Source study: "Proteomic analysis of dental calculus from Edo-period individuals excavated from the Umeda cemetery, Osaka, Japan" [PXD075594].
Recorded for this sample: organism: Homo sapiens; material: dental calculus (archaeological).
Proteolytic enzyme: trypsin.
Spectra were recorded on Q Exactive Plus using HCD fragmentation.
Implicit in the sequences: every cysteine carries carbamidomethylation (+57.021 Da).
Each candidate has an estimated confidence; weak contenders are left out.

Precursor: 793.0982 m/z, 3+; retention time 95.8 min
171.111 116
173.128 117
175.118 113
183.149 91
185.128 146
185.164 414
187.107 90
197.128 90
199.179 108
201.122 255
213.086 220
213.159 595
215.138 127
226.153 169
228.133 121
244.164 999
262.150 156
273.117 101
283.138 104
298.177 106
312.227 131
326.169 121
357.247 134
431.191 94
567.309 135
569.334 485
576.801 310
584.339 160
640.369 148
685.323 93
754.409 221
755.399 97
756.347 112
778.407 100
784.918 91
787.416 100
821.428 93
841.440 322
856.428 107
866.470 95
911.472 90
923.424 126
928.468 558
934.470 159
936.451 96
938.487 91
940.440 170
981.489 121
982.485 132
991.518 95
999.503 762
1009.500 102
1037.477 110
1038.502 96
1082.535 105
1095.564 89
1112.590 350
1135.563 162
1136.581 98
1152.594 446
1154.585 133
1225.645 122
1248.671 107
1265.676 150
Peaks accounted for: 173.128 = VT-CO internal | 185.128 = AL internal | 185.164 = a2 | 201.122 = VT internal | 213.086 = PD internal | 213.159 = b2 | 226.153 = y2-H2O | 244.164 = y2 | 273.117 = TGN internal | 283.138 = NPA internal | 312.227 = b3 | 326.169 = PDI internal | 357.247 = y3 | 567.309 = b6-NH3 | 569.334 = y5 | 584.339 = b6 | 640.369 = y6 | 754.409 = y7 | 787.416 = prec-NH3+++ | 841.440 = y8 | 866.470 = b9 | 928.468 = y9 | 981.489 = y10-H2O | 982.485 = y10-NH3 | 999.503 = y10 | 1095.564 = y11-NH3 | 1112.590 = y11 | 1135.563 = b12-NH3 | 1152.594 = b12 | 1265.676 = b13
Interpretation: VLVTGNPANTNALIASSNAPDIPK, high, 99%
Molecular formula: C103H173N29O35 | Calculated mass: 2376.2649 Da | Mass error: +3.3 ppm | Observed mass: 2376.273 Da | Residues the ladder does not order: V1-L2, T4-N6, P7-N9, T10-A12, P20-D21, P23-K24